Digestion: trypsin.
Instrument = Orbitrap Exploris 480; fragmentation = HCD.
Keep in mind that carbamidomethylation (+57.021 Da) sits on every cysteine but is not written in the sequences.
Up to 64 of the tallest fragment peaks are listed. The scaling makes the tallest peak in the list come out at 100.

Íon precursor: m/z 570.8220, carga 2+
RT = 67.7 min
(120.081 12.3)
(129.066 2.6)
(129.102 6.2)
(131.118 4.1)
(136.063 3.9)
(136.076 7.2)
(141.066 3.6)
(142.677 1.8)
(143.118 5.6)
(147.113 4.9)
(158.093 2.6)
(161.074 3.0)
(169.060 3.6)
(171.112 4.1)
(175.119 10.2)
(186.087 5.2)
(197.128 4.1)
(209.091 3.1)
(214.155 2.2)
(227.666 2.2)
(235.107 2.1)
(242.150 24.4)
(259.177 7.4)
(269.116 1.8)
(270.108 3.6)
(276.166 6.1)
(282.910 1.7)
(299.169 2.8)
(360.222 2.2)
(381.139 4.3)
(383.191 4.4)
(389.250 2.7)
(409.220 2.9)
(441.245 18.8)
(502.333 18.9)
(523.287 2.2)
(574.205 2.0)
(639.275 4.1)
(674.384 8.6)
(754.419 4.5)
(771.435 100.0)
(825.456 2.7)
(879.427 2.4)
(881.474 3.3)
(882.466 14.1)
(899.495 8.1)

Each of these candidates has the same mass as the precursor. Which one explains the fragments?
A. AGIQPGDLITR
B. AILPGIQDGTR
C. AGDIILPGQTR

A, namely AGIQPGDLITR. Matched ions (b and y): 9 for A, 2 for B and 3 for C.

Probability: 99%
Peaks accounted for:
mz,ion
771.435,y(7)
242.150,b(3)
502.333,y(4)
441.245,y(8)-H2O(2+)
882.466,y(8)-NH3
175.119,y(1)
674.384,y(6)
899.495,y(8)
276.166,y(2)
143.118,GI-CO internal
383.191,PGDL internal
171.112,GI internal
270.108,PGD internal
299.169,GIQ internal
389.250,y(3)
158.093,y(1)-NH3
129.066,b(2)
214.155,a(3)